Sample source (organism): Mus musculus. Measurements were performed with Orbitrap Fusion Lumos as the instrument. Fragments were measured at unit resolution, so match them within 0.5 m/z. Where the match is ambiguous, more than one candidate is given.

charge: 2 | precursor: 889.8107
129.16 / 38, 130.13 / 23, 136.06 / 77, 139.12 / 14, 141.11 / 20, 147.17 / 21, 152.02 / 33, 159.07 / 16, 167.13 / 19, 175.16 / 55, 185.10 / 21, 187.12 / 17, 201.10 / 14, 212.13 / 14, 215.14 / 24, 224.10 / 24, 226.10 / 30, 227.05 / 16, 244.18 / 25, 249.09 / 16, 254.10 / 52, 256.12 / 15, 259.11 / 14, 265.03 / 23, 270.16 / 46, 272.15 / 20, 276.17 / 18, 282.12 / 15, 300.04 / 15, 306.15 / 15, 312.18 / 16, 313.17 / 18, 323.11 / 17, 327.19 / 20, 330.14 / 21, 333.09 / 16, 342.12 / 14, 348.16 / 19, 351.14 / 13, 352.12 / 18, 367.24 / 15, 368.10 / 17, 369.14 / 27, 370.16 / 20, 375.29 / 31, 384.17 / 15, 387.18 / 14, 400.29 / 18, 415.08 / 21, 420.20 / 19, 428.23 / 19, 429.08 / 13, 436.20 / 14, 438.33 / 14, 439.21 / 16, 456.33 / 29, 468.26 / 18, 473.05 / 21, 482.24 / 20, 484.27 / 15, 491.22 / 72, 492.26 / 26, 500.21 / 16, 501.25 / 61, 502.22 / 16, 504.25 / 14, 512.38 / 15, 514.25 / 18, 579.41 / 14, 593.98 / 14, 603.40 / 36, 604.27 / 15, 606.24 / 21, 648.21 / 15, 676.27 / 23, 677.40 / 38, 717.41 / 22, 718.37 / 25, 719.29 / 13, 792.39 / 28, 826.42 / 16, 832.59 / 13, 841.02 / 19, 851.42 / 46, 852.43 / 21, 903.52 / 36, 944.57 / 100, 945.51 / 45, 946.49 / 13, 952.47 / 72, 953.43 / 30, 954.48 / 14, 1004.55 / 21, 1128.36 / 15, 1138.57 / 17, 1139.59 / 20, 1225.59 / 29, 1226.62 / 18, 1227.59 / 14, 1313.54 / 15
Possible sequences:
* S[+79.9663]AEGGAS[+79.9663]DPEDVEAER	0.99
Mods: phosphorylation on S1 and phosphorylation on S7; Formula: C63H101N19O37P2; Error: -0.7 ppm; Share of listed intensity explained: 21%; Backbone bonds with an ion: 8 of 15; From protein: Monocarboxylate transporter 3 (Slc16a8, O35308); Protein positions: 422-437; Species: Mus musculus; Stretches of unproven order: S1-E3, A6-D8, P9-E10, A14-E15
Assignments: {"b2-H3PO4": 141.11, "y1": 175.16, "b3-H3PO4": 270.16, "b4-H3PO4": 327.19, "b3": 368.10, "y3": 375.29, "b5-H3PO4": 384.17, "b5": 482.24, "y4": 504.25, "y5": 603.40, "y5 13C": 604.27, "y6": 718.37, "y6 13C": 719.29, "p-H3PO4 2+": 841.02, "y8": 944.57, "y8 13C": 945.51, "y13-H3PO4": 1313.54}